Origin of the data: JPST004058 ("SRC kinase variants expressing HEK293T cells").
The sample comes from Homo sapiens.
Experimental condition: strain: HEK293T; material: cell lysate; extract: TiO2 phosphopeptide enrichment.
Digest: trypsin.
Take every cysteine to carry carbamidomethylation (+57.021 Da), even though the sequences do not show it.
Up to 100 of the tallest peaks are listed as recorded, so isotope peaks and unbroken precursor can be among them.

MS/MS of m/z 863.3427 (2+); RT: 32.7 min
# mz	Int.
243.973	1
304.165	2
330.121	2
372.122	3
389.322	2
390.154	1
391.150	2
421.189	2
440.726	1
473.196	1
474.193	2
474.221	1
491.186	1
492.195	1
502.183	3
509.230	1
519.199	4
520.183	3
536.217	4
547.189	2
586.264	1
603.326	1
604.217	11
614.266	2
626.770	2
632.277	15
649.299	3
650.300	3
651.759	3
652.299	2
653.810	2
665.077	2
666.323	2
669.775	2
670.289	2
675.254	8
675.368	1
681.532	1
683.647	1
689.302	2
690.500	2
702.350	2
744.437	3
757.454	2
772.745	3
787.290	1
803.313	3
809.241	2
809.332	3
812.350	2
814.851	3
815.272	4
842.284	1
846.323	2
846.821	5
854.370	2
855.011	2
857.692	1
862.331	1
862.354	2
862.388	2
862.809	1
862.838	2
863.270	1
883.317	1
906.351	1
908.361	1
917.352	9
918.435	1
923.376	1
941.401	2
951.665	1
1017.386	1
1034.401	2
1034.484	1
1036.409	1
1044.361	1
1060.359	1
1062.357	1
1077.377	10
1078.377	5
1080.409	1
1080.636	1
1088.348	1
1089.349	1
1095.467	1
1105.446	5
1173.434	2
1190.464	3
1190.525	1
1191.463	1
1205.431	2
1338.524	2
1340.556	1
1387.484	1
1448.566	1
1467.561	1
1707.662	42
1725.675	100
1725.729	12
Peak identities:
mz,ion
304.165,y2
372.122,b3-NH3
421.189,int. FLC
519.199,b4-NH3
536.217,b4
547.189,y3
604.217,y4
632.277,b5-NH3
649.299,b5
650.300,b5 iso1
675.254,y5
803.313,y6
809.332,b6
906.351,b7-NH3
917.352,y7
923.376,b7
1034.401,b8-NH3
1060.359,y8-NH3
1077.377,y8
1078.377,y8 iso1
1105.446,b9-NH3
1173.434,y9-NH3
1190.464,y9
1191.463,y9 iso1
1448.566,y11-H2O
1725.675,prec
Putative IDs:
  QMEFLCNQAGY[Phospho]ER, probability 99%
Modifications: phosphorylation on Y11 | Elemental formula: C69H105N20O26PS2 | Precursor mass error: +1.2 ppm | Share of listed intensity explained: 54% | From protein: NGFI-A-binding protein 1 (NAB1, Q13506) | Observed mass: 1724.671 Da